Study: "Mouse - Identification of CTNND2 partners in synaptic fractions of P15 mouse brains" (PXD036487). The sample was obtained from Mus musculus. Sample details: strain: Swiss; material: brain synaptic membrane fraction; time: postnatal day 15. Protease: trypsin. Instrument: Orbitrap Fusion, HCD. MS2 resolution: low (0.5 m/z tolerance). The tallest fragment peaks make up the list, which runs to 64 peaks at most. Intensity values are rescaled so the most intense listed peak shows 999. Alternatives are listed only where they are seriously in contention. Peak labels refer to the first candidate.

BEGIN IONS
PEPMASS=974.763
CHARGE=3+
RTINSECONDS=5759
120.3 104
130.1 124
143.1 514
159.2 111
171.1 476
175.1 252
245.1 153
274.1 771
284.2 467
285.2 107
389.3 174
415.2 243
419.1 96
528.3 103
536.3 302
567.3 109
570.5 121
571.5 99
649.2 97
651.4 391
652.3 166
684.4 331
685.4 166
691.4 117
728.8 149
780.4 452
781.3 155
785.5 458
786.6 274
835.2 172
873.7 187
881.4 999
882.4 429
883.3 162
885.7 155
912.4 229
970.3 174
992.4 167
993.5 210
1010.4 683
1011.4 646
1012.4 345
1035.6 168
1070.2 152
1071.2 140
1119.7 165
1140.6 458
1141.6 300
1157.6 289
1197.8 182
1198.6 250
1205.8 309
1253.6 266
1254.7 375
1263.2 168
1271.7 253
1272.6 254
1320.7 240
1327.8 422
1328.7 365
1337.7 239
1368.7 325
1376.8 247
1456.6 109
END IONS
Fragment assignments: y1+ +R 175.1 | y2+ +V 274.1 | y3+ +D 389.3 | y4+ +F 536.3 | y5+ +D 651.4 | y6+ +E 780.4 | y7+ +T 881.4 | y8+ +E 1010.4 | y9+ +F 1157.6 | y10+ +D 1272.6 | y13++ +DDS[Phospho] 835.2 | y18++ 1119.7 | y19++ +R 1197.8 | y20++ +I 1254.7 | y22++ +LM 1376.8 | b2+ +AV 171.1 | b3+ +L 284.2 | b4+ +M 415.2 | b5+ +I 528.3 | b6+ +R 684.4 | b7+ +T 785.5 | b10+ +PEE 1140.6 | b11+ +L 1253.6 | b12+ +D 1368.7 | y8-H2O+ 992.4 | y12-H3PO4+ 1456.6 | y12-H3PO4++ 728.8 | y20-H3PO4++ 1205.8 | y22-H3PO4++ 1327.8 | a2+ 143.1 | b9-H2O+ or y8-NH3+ 993.5 | y5+ isotope 652.3 | b6+ isotope 685.4 | y6+ isotope 781.3 | b7+ isotope 786.6 | y7+ isotope 882.4 | b10+ isotope 1141.6
Peptide: AVLMIRTPEELDDS[Phospho]DFETEDFDVR (prob. 95%)
Formula: C122H189N30O49PS; Theoretical neutral mass: 2921.2678 Da; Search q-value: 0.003; Source protein: Catenin alpha-1 (Ctnna1, P26231); Location: 628-651; Protein's organism: Mus musculus; Observed mass: 2921.267 Da; Order not fixed by the main ion series: A1-V2, P8-E10, D13-S14